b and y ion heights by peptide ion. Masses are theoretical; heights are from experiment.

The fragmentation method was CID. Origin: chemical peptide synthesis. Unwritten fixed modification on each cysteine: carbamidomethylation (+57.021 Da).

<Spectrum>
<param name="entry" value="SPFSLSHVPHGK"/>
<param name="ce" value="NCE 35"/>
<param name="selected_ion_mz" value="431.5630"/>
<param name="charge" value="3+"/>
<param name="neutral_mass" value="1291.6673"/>
<mzs>147.113 171.100 185.092 204.134 219.627 269.161 332.160 337.690 341.193 378.687 381.206 419.193 438.246 481.264 532.277 537.314 554.799 573.788 603.325 619.309 674.373 756.367 761.405 855.436 874.489 952.489 961.521</mzs>
<intensities>2 1 80 12 11 11 26 24 9 129 32 21 155 164 5 47 999 13 85 3 8 52 8 7 2 1 1</intensities>
<assignment>"y1" "y3 2+" "b2" "y2" "y4 2+" "y5 2+" "b3" "y6 2+" "y3" "b7 2+" "y7 2+" "b4" "y4" "y9 2+" "b5" "y5" "y10 2+" "b11 2+" "y11 2+" "b6" "y6" "b7" "y7" "b8" "y8" "b9" "y9"</assignment>
</Spectrum>

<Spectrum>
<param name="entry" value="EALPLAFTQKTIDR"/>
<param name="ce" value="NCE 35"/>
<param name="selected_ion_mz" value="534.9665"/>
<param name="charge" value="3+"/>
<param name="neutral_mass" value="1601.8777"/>
<mzs>175.119 201.087 202.119 252.642 290.146 314.171 316.690 380.719 403.230 411.224 431.243 504.777 524.308 550.311 595.345 596.838 632.373 657.377 701.906 737.425 742.413 760.431 843.461 861.479 971.520 1008.547 1079.584 1313.746</mzs>
<intensities>8 13 3 2 7 12 5 3 10 3 999 121 1 3 2 60 7 2 42 3 1 4 2 3 1 1 1 1</intensities>
<assignment>"y1" "b2" "y3 2+" "y4 2+" "y2" "b3" "y5 2+" "y6 2+" "y3" "b4" "y7 2+" "y8 2+" "b5" "b10 2+" "b6" "y10 2+" "y5" "b12 2+" "y12 2+" "y13 2+" "b7" "y6" "b8" "y7" "b9" "y8" "y9" "b12"</assignment>
</Spectrum>

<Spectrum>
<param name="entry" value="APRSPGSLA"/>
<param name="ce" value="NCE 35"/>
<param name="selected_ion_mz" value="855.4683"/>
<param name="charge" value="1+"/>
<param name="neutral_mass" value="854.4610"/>
<mzs>290.171 325.198 347.193 412.230 444.245 509.283 531.277 566.305 653.337 687.378 766.421 784.431</mzs>
<intensities>72 134 7 224 212 30 156 61 55 999 546 505</intensities>
<assignment>"y3" "b3" "y4" "b4" "y5" "b5" "y6" "b6" "b7" "y7" "b8" "y8"</assignment>
</Spectrum>

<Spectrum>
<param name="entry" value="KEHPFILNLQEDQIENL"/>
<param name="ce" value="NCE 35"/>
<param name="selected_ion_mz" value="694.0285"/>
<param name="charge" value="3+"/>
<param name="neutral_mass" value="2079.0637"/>
<mzs>198.106 246.145 258.145 320.166 375.187 376.708 395.204 433.250 488.271 490.272 492.257 546.814 610.843 616.330 639.325 675.364 731.357 752.409 796.907 853.449 860.400 865.493 911.970 917.970 974.992 979.536 988.458 1092.620 1101.542 1215.585 1220.679 1328.669 1441.753</mzs>
<intensities>1 48 8 12 27 49 18 72 17 92 28 153 185 33 67 234 36 25 141 447 142 15 29 924 999 16 45 12 48 13 3 5 1</intensities>
<assignment>"b3 2+" "y2" "b2" "b5 2+" "y3" "b6 2+" "b3" "b7 2+" "y4" "b8 2+" "b4" "b9 2+" "b10 2+" "y5" "b5" "b11 2+" "y6" "b6" "b13 2+" "b14 2+" "y7" "b7" "y15 2+" "b15 2+" "b16 2+" "b8" "y8" "b9" "y9" "y10" "b10" "y11" "y12"</assignment>
</Spectrum>

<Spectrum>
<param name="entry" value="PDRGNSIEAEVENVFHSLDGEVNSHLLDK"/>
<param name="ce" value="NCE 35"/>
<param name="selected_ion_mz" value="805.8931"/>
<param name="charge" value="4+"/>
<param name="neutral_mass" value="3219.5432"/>
<mzs>238.138 262.140 270.630 276.152 309.175 313.187 314.146 352.189 356.703 369.188 370.688 371.196 375.224 409.539 413.725 426.210 435.209 447.233 463.259 470.728 476.244 488.308 527.780 535.249 540.253 556.291 570.953 584.783 598.952 613.804 625.367 627.284 627.962 641.990 649.305 665.657 670.346 685.004 706.326 712.399 713.862 718.027 740.369 755.860 761.041 766.021 782.392 784.720 799.044 826.442 827.735 829.394 837.058 855.926 865.429 866.069 869.411 894.440 897.924 905.460 911.755 925.510 932.454 940.448 941.440 949.450 962.482 987.144 997.982 1003.495 1025.487 1027.003 1054.553 1055.495 1069.491 1076.537 1084.006 1111.574 1141.058 1148.527 1168.559 1176.577 1198.062 1226.601 1241.098 1255.083 1297.602 1297.640 1298.599 1339.685 1341.156 1411.645 1423.671 1426.688 1426.717 1510.713 1563.776 1657.782 1710.845 1809.913</mzs>
<intensities>2 52 23 2 2 20 24 8 131 39 31 5 102 13 64 54 168 4 196 115 14 92 37 444 91 374 75 211 36 60 104 149 76 86 102 45 62 78 278 218 190 259 305 244 78 46 330 262 12 392 182 43 23 577 21 40 230 45 193 230 118 221 104 162 138 367 460 270 95 88 590 999 65 631 270 460 279 169 279 330 140 257 137 74 251 10 69 69 73 22 11 4 8 54 54 14 13 20 10 1</intensities>
<assignment>"y6 3+" "y2" "b5 2+" "y7 3+" "y8 3+" "y5 2+" "b6 2+" "y9 3+" "y6 2+" "b3" "b7 2+" "y10 3+" "y3" "y11 3+" "y7 2+" "b4" "b8 2+" "y12 3+" "y8 2+" "b9 2+" "y13 3+" "y4" "y9 2+" "b10 2+" "b5" "y10 2+" "y15 3+" "b11 2+" "b16 3+" "y11 2+" "y5" "b6" "b17 3+" "y17 3+" "b12 2+" "b18 3+" "y12 2+" "y18 3+" "b13 2+" "y6" "y13 2+" "y19 3+" "b7" "b14 2+" "y20 3+" "b21 3+" "y14 2+" "y21 3+" "b22 3+" "y7" "y22 3+" "b15 2+" "b23 3+" "y15 2+" "y23 3+" "b24 3+" "b8" "y24 3+" "b16 2+" "y16 2+" "b25 3+" "y8" "y25 3+" "b9" "b17 2+" "b26 3+" "y17 2+" "b27 3+" "b18 2+" "y27 3+" "b28 3+" "y18 2+" "y9" "b19 2+" "b10" "y19 2+" "b20 2+" "y10" "y20 2+" "b21 2+" "b11" "y21 2+" "b22 2+" "y11" "y22 2+" "b23 2+" "b12" "y23 2+" "b24 2+" "y12" "y24 2+" "b13" "b26 2+" "y26 2+" "y13" "b14" "y14" "b15" "y15" "y16"</assignment>
</Spectrum>

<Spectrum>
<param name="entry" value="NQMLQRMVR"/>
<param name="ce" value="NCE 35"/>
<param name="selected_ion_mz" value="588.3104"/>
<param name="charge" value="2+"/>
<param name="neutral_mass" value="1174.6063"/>
<mzs>175.119 243.109 274.187 281.168 345.197 374.149 386.200 405.228 467.260 487.233 501.255 531.289 689.388 771.393 802.472 902.434 933.512 1001.502 1061.571</mzs>
<intensities>310 372 188 26 48 436 166 154 112 143 161 368 58 143 76 290 75 999 40</intensities>
<assignment>"y1" "b2" "y2" "y4 2+" "y5 2+" "b3" "b6 2+" "y3" "y7 2+" "b4" "b8 2+" "y8 2+" "y5" "b6" "y6" "b7" "y7" "b8" "y8"</assignment>
</Spectrum>

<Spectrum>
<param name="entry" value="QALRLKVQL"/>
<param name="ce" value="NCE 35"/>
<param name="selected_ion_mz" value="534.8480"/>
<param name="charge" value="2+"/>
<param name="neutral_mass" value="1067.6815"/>
<mzs>200.103 235.148 244.166 260.160 313.187 355.737 359.229 378.758 405.271 435.300 469.288 469.301 470.819 487.324 582.372 600.408 710.467 756.509 809.536 869.593 937.594 940.630</mzs>
<intensities>36 5 29 197 41 7 133 7 122 48 999 999 198 105 219 82 507 82 693 121 16 18</intensities>
<assignment>"b2" "b4 2+" "y4 2+" "y2" "b3" "b6 2+" "y3" "y6 2+" "b7 2+" "y7 2+" "b4" "b8 2+" "y8 2+" "y4" "b5" "y5" "b6" "y6" "b7" "y7" "b8" "y8"</assignment>
</Spectrum>

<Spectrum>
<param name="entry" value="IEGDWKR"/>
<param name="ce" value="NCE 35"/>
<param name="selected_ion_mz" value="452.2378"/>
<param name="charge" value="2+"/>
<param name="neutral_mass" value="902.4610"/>
<mzs>175.119 243.134 300.155 302.664 303.214 331.174 395.696 415.182 489.293 601.262 604.320 661.342 729.357 790.384</mzs>
<intensities>43 229 17 4 28 333 280 69 156 20 36 999 13 177</intensities>
<assignment>"y1" "b2" "b3" "y4 2+" "y2" "y5 2+" "y6 2+" "b4" "y3" "b5" "y4" "y5" "b6" "y6"</assignment>
</Spectrum>

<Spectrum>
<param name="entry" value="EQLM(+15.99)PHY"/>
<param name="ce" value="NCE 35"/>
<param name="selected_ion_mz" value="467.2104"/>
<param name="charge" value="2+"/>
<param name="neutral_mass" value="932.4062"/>
<mzs>182.081 258.108 282.118 319.140 338.660 371.193 376.673 402.689 416.193 518.228 563.228 676.312 752.340</mzs>
<intensities>4 14 1 12 46 6 6 2 999 11 159 90 3</intensities>
<assignment>"y1" "b2" "y4 2+" "y2" "y5 2+" "b3" "b6 2+" "y6 2+" "y3" "b4" "y4" "y5" "b6"</assignment>
</Spectrum>

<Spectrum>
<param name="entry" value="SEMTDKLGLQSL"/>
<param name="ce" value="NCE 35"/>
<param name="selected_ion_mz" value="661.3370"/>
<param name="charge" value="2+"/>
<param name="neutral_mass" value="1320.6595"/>
<mzs>217.082 219.134 346.650 347.193 348.122 403.192 437.256 449.170 460.277 487.779 488.244 517.298 552.274 553.300 564.197 595.790 630.382 692.292 758.477 805.376 862.398 873.504 974.552 975.482 1103.540 1105.592 1190.572</mzs>
<intensities>165 141 32 144 114 3 4 152 79 48 48 245 370 599 231 999 402 162 161 368 162 315 457 548 465 264 19</intensities>
<assignment>"b2" "y2" "b6 2+" "y3" "b3" "b7 2+" "y8 2+" "b4" "y4" "y9 2+" "b9 2+" "y5" "b10 2+" "y10 2+" "b5" "b11 2+" "y6" "b6" "y7" "b7" "b8" "y8" "y9" "b9" "b10" "y10" "b11"</assignment>
</Spectrum>

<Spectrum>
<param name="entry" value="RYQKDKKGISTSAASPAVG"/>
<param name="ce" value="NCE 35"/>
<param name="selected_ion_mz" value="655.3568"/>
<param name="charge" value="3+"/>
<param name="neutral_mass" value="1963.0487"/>
<mzs>246.145 320.172 343.198 346.180 410.227 430.230 474.275 501.267 573.312 576.325 637.359 659.336 691.352 696.883 732.402 760.384 767.920 811.436 819.447 847.416 859.963 895.481 904.481 947.542 960.500 1004.564 1017.521 1117.648 1145.616 1204.680 1388.738 1392.759</mzs>
<intensities>4 4 84 6 8 22 22 88 115 25 383 2 51 79 45 4 121 537 13 11 17 999 8 5 4 2 8 3 2 1 1 1</intensities>
<assignment>"y3" "b2" "y4" "b5 2+" "b6 2+" "y5" "b7 2+" "y6" "y13 2+" "b4" "y14 2+" "y8" "b5" "b12 2+" "b13 2+" "y9" "b14 2+" "b15 2+" "b6" "y10" "b16 2+" "b17 2+" "y18 2+" "b7" "y11" "b8" "y12" "b9" "y13" "b10" "y15" "b12"</assignment>
</Spectrum>

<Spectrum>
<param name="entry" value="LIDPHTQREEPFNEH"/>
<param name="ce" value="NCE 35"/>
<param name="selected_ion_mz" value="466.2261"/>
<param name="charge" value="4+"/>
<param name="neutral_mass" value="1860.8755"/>
<mzs>143.063 156.077 200.085 227.175 285.119 288.661 322.145 342.202 353.161 364.193 386.667 395.848 399.162 403.214 407.207 429.530 451.188 475.216 507.567 526.595 545.910 546.231 569.609 576.314 583.604 593.268 643.283 643.792 712.321 732.367 760.847 772.326 789.389 805.420 901.369 1090.564</mzs>
<intensities>1 2 4 29 1 1 2 133 1 1 1 1 1 1 2 1 1 30 999 1 169 169 3 1 65 3 14 14 3 1 2 1 1 1 1 1</intensities>
<assignment>"y2 2+" "y1" "y3 2+" "b2" "y2" "b5 2+" "y5 2+" "b3" "y8 3+" "b9 3+" "y6 2+" "y9 3+" "y3" "b7 2+" "b10 3+" "y10 3+" "y7 2+" "y11 3+" "y12 3+" "b13 3+" "y13 3+" "y4" "b14 3+" "b5" "y14 3+" "y9 2+" "y5" "y10 2+" "y11 2+" "b12 2+" "y12 2+" "y6" "b13 2+" "b7" "y7" "b9"</assignment>
</Spectrum>